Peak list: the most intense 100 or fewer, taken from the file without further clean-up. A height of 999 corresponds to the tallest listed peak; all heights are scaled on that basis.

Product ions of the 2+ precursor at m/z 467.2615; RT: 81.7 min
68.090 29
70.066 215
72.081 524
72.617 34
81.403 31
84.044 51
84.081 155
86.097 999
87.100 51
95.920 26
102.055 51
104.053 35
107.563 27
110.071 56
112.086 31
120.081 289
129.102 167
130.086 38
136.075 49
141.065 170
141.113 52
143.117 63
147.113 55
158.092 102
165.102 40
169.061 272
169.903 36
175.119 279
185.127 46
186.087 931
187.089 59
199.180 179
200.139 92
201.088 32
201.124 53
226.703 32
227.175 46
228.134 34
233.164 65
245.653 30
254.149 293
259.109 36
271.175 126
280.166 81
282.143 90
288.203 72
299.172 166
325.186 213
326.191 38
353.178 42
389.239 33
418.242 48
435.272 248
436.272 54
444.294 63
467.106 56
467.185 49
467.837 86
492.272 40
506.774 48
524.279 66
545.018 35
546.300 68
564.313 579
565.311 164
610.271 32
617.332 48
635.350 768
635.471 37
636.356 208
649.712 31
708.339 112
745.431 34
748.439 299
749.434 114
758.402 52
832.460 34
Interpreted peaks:
175.119: y1+
288.203: y2+
435.272: y3+
564.313: y4+
635.350: y5+
748.439: y6+
186.087: b2+
299.172: b3+
418.242: y3-NH3+
546.300: y4-H2O+
617.332: y5-H2O+
169.061: b2-NH3+
282.143: b3-NH3+
353.178: b4-NH3+
158.092: a2+
271.175: a3+
185.127: int. LA
200.139: int. NL-CO
201.088: int. AE
228.134: int. NL
84.044: E-H2O immonium
86.097: L/I immonium
102.055: E immonium
112.086: R-NH3 immonium
120.081: F immonium
87.100: L/I immonium isotope
187.089: b2+ isotope
436.272: y3+ isotope
565.311: y4+ isotope
636.356: y5+ isotope
Plausible peptides:
* ANLAEFIR, almost certain
PTMs: none
Monoisotopic mass: 932.5080 Da
Precursor mass error: +0.5 ppm
Protein's organism: Bacillus atrophaeus
Neutral mass: 932.508 Da
Residues the ladder does not order: A1-N2

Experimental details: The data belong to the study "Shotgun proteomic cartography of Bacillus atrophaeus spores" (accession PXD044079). Organism: Bacillus atrophaeus ATCC 9372. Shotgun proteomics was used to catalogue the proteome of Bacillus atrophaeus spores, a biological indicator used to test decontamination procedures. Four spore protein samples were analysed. Conditions of this sample: strain: ATCC 9372; material: spores; extract: SDS-PAGE single band, trypsin digest. Proteins were digested with trypsin. For these measurements the instrument was Q Exactive HF.